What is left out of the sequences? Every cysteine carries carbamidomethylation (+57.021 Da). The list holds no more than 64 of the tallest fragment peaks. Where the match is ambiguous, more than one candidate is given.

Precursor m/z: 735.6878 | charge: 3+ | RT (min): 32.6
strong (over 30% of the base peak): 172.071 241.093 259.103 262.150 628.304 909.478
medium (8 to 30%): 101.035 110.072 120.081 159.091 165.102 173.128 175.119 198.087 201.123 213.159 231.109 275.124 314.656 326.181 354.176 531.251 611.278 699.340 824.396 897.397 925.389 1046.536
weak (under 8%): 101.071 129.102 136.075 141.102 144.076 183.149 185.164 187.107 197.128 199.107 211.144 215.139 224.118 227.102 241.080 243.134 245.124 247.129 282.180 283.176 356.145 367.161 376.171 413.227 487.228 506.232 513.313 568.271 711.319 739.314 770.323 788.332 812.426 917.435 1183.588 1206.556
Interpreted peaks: 175.119: y1 +R; 262.150: y2 +S; 531.251: y5 +PGD; 628.304: y6 +P; 314.656: y6++; 699.340: y7 +A; 812.426: y8 +L; 909.478: y9 +P; 1046.536: y10 +H; 1183.588: y11 +H; 824.396: y15++; 917.435: y16++ +W; 101.035: b1 +[Carbamyl]-G; 172.071: b2 +A; 259.103: b3 +S; 245.124: y2-NH3; 611.278: y6-NH3; 241.093: b3-H2O; 354.176: b4-H2O; 144.076: a2; 231.109: a3; 173.128: internal-SI-CO; 183.149: internal-PL-CO; 201.123: internal-SI; 211.144: internal-PL; 247.129: internal-HH-CO; 275.124: internal-HH; 282.180: internal-PLA; 367.161: internal-PPGD; 376.171: internal-THH; 487.228: internal-TFTH; 110.072: immonium H; 120.081: immonium F; 159.091: immonium W
Candidates, best first:
1. [Carbamyl]-GASIWDTFTHHPLAPPGDSR | 0.99
Mods: carbamylation on the N-terminus; Chemical formula: C98H141N29O30; Calculated monoisotopic mass: 2204.0399 Da; Mass error: +0.8 ppm; Share of listed intensity explained: 79%; Backbone bonds with an ion: 14 of 19; Protein: Klotho (KL, Q9UEF7); Location: 86-105; Taxon: Homo sapiens; Precursor neutral mass: 2204.042 Da; Order not shown by the fragments: D6-T9, P16-D18

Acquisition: Species: Homo sapiens. Study of full-length transmembrane alpha-Klotho expression across human tissues and primary cells, using antibody methods plus targeted PRM mass spectrometry. Gel bands of 75-150 kDa were digested and analysed to detect full-length isoform-specific peptides. Recombinant human alpha-Klotho served as reference control. Sample details: method: PRM, Q Exactive, gel band 75-150 kDa; material: recombinant human full-length alpha-Klotho protein (control). The peptides result from digestion with trypsin. MS/MS fragmentation: HCD.